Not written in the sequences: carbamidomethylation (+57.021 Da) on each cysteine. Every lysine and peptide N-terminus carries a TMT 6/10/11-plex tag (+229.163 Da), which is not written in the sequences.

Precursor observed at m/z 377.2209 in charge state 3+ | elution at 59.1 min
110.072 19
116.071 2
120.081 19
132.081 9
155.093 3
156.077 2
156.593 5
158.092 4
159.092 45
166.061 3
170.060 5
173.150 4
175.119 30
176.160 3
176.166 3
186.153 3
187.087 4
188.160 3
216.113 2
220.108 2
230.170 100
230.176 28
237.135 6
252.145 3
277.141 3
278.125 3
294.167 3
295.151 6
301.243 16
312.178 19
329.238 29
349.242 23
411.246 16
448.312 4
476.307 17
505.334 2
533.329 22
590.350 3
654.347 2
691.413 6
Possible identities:
- VFGWVHR	firm
PTMs: only the fixed ones; Chemical formula: C52[13C]4H81N14[15N]O10; Theoretical neutral mass: 1128.6395 Da; Mass error: +1.2 ppm; Matched intensity: 76%; Cleavages seen: 6 of 6; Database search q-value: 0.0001; Source protein: Asparagine--tRNA ligase, cytoplasmic (NARS1, O43776); Residues: 130-136; Protein's organism: Homo sapiens; Precursor neutral mass: 1128.641 Da
Fragment matches: {"110.072": "imm(H)", "120.081": "imm(F)", "156.593": "y2^2", "158.092": "y1-NH3", "159.092": "imm(W)", "175.119": "y1", "230.170": "tag ion", "237.135": "int. VH", "294.167": "y2-H2O", "295.151": "y2-NH3", "301.243": "a1", "312.178": "y2", "329.238": "b1", "411.246": "y3", "448.312": "a2", "476.307": "b2", "505.334": "a3", "533.329": "b3", "654.347": "y5"}

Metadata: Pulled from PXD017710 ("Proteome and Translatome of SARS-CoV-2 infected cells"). The origin of the sample is Homo sapiens. Sample conditions: run type: fraction series; material: cells; fraction: 8. Proteins were digested with trypsin. Acquisition: HCD on Q Exactive HF.